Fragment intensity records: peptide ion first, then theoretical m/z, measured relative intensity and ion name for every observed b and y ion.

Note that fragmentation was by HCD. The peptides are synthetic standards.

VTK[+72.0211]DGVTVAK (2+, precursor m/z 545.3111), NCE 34
147.113 : 0.40 y1+
201.123 : 0.30 b2+
218.150 : 0.41 y2+
317.218 : 0.11 y3+
401.239 : 0.03 b3+
418.266 : 0.23 y4+
445.253 : 0.20 y8++
495.777 : 0.30 y9++
517.334 : 0.04 y5+
573.288 : 0.06 b5+
574.356 : 0.39 y6+
672.356 : 0.05 b6+
689.383 : 1.00 y7+
773.404 : 0.03 b7+
889.499 : 0.71 y8+
990.547 : 0.30 y9+

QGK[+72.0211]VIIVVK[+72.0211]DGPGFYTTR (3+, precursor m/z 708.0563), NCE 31
175.119 : 1.00 y1+
186.087 : 0.03 b2+
243.140 : 0.03 b4++
276.167 : 0.09 y2+
299.682 : 0.01 b5++
356.224 : 0.05 b6++
386.203 : 0.08 b3+
405.758 : 0.01 b7++
421.214 : 0.05 y7++
449.725 : 0.01 y8++
455.292 : 0.01 b8++
485.272 : 0.06 b4+
540.278 : 0.09 y4+
555.350 : 0.01 b9++
598.356 : 0.05 b5+
641.374 : 0.01 b11++
687.346 : 0.05 y5+
689.901 : 0.01 b12++
711.440 : 0.05 b6+
718.411 : 0.01 b13++
744.367 : 0.01 y6+
810.508 : 0.04 b7+
819.448 : 0.03 y14++
841.420 : 0.12 y7+
898.442 : 0.16 y8+
909.577 : 0.01 b8+
924.001 : 0.01 b16++
974.525 : 0.01 b17++
1013.469 : 0.10 y9+
1213.585 : 0.08 y10+
1312.653 : 0.01 y11+
1411.722 : 0.01 y12+

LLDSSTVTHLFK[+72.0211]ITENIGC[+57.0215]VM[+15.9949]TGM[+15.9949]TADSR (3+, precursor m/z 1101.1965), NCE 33
175.119 : 0.09 y1+
227.175 : 0.21 b2+
262.151 : 1.00 y2+
342.202 : 0.16 b3+
377.178 : 0.21 y3+
429.234 : 0.07 b4+
448.215 : 0.18 y4+
501.205 : 0.03 y9++
549.263 : 0.26 y5+
550.739 : 0.03 y10++
659.265 : 0.02 y12++
696.298 : 0.09 y6+
707.882 : 0.25 b12++
716.383 : 0.03 b7+
753.320 : 0.37 y7+
764.424 : 0.05 b13++
814.948 : 0.09 b14++
854.367 : 0.44 y8+
936.491 : 0.11 b16++
954.489 : 0.20 b9+
993.033 : 0.07 b17++
1001.403 : 0.43 y9+
1067.573 : 0.34 b10+
1100.471 : 0.21 y10+
1214.642 : 0.58 b11+
1317.523 : 0.19 y12+
1414.758 : 0.66 b12+
1527.842 : 0.40 b13+
1628.889 : 0.03 b14+
1757.932 : 0.06 b15+
1871.975 : 0.05 b16+
1985.059 : 0.04 b17+

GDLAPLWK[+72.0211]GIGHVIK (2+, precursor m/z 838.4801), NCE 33
147.113 : 0.10 y1+
173.056 : 0.03 b2+
260.197 : 0.10 y2+
286.140 : 0.84 b3+
357.177 : 0.11 b4+
359.265 : 0.07 y3+
454.230 : 0.04 b5+
496.324 : 0.08 y4+
553.346 : 0.25 y5+
555.327 : 0.11 y9++
567.314 : 0.02 b6+
611.869 : 0.02 y10++
660.395 : 0.54 y11++
666.430 : 0.08 y6+
695.914 : 0.05 y12++
723.451 : 0.55 y7+
923.567 : 0.38 y8+
1010.531 : 0.03 b9+
1109.647 : 0.50 y9+
1222.731 : 0.15 y10+
1319.783 : 1.00 y11+
1390.821 : 0.08 y12+

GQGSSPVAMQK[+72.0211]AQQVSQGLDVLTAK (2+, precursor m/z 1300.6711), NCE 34
147.113 : 0.43 y1+
186.087 : 0.27 b2+
218.150 : 0.47 y2+
243.109 : 0.19 b3+
319.198 : 1.00 y3+
417.173 : 0.11 b5+
432.282 : 0.83 y4+
531.350 : 0.60 y5+
613.294 : 0.17 b7+
646.377 : 0.41 y6+
684.331 : 0.14 b8+
759.461 : 0.12 y7+
816.483 : 0.61 y8+
944.541 : 0.18 y9+
1031.573 : 0.92 y10+
1130.642 : 0.31 y11+
1386.759 : 0.21 y13+
1457.796 : 0.43 y14+
1657.912 : 0.10 y15+

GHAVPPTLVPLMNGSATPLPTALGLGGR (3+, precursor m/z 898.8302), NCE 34
175.119 : 0.08 y1+
195.088 : 0.10 b2+
232.140 : 0.01 y2+
266.125 : 0.37 b3+
289.162 : 0.04 y3+
365.193 : 0.22 b4+
387.219 : 0.02 b8++
402.246 : 0.01 y4+
421.248 : 0.11 y9++
436.753 : 0.03 b9++
459.267 : 0.09 y5+
462.246 : 0.03 b5+
477.790 : 0.02 y10++
485.279 : 0.02 b10++
541.821 : 0.01 b11++
572.352 : 0.05 y6+
576.840 : 0.02 y12++
643.389 : 0.05 y7+
660.346 : 0.02 b7+
736.390 : 0.01 b15++
744.436 : 0.04 y8+
773.430 : 0.15 b8+
841.489 : 0.44 y9+
872.499 : 0.32 b9+
911.996 : 0.02 y19++
927.501 : 0.03 b19++
954.573 : 0.05 y10+
1051.626 : 1.00 y11+
1082.636 : 0.02 b11+
1152.674 : 0.22 y12+
1165.649 : 0.02 y24++
1213.676 : 0.02 b12+
1223.711 : 0.13 y13+
1310.743 : 0.05 y14+
1327.719 : 0.05 b13+
1367.764 : 0.08 y15+
1481.807 : 0.07 y16+
1542.810 : 0.01 b16+
1612.848 : 0.02 y17+
1643.857 : 0.01 b17+
1822.984 : 0.04 y19+
1853.994 : 0.01 b19+

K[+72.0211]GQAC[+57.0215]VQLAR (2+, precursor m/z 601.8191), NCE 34
175.119 : 0.80 y1+
246.156 : 0.44 y2+
258.145 : 0.64 b2+
359.240 : 0.35 y3+
386.203 : 0.91 b3+
457.241 : 0.24 b4+
487.299 : 0.73 y4+
501.761 : 0.04 y9++
586.367 : 0.54 y5+
1002.515 : 1.00 y9+

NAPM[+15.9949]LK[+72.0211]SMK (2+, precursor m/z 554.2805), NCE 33
147.113 : 0.67 y1+
186.087 : 0.20 b2+
278.153 : 0.06 y2+
283.140 : 0.10 b3+
365.185 : 0.13 y3+
413.214 : 0.06 y6++
461.740 : 1.00 y7++
497.259 : 0.07 y8++
565.301 : 0.12 y4+
678.385 : 0.21 y5+
825.421 : 0.14 y6+
922.474 : 0.41 y7+

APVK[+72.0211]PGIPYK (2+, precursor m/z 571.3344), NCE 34
147.113 : 0.20 y1+
169.097 : 0.29 b2+
268.166 : 0.14 b3+
310.176 : 0.13 y2+
337.697 : 0.01 y6++
407.229 : 1.00 y3+
437.755 : 0.04 y7++
468.282 : 0.35 b4+
487.289 : 0.01 y8++
520.313 : 0.03 y4+
535.816 : 0.29 y9++
565.334 : 0.01 b5+
577.334 : 0.05 y5+
622.356 : 0.06 b6+
674.387 : 1.00 y6+
735.440 : 0.20 b7+
874.503 : 0.34 y7+
973.572 : 0.17 y8+
1070.625 : 0.03 y9+

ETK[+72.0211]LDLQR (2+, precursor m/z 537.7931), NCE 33
175.119 : 0.27 y1+
231.098 : 0.03 b2+
303.178 : 0.18 y2+
416.262 : 0.48 y3+
422.748 : 0.10 y6++
431.214 : 0.04 b3+
473.272 : 0.02 y7++
531.289 : 1.00 y4+
644.373 : 1.00 y5+
844.489 : 0.32 y6+
945.536 : 0.02 y7+

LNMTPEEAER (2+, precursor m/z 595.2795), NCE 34
175.119 : 0.09 y1+
228.134 : 0.42 b2+
304.162 : 0.01 y2+
359.175 : 0.05 b3+
365.672 : 0.12 y6++
375.199 : 0.06 y3+
416.196 : 0.02 y7++
460.222 : 0.02 b4+
504.241 : 0.08 y4+
633.284 : 0.05 y5+
730.337 : 1.00 y6+
831.384 : 0.28 y7+
962.425 : 0.34 y8+
1076.468 : 0.09 y9+

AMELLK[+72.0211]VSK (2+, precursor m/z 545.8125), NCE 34
147.113 : 0.29 y1+
203.085 : 0.58 b2+
234.145 : 0.32 y2+
323.710 : 0.04 y5++
332.127 : 0.33 b3+
333.213 : 0.41 y3+
445.212 : 0.06 b4+
510.294 : 0.02 y8++
533.329 : 0.59 y4+
558.296 : 0.02 b5+
646.413 : 0.61 y5+
759.497 : 0.62 y6+
888.540 : 1.00 y7+
1019.581 : 0.05 y8+

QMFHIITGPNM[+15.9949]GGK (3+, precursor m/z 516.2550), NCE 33
147.113 : 0.52 y1+
261.156 : 0.71 y3+
310.147 : 0.56 y6++
338.658 : 0.22 y7++
408.191 : 0.12 y4+
522.234 : 0.23 y5+
544.234 : 0.36 b4+
619.287 : 0.68 y6+
657.318 : 0.22 b5+
676.308 : 0.59 y7+
777.356 : 1.00 y8+
890.440 : 0.34 y9+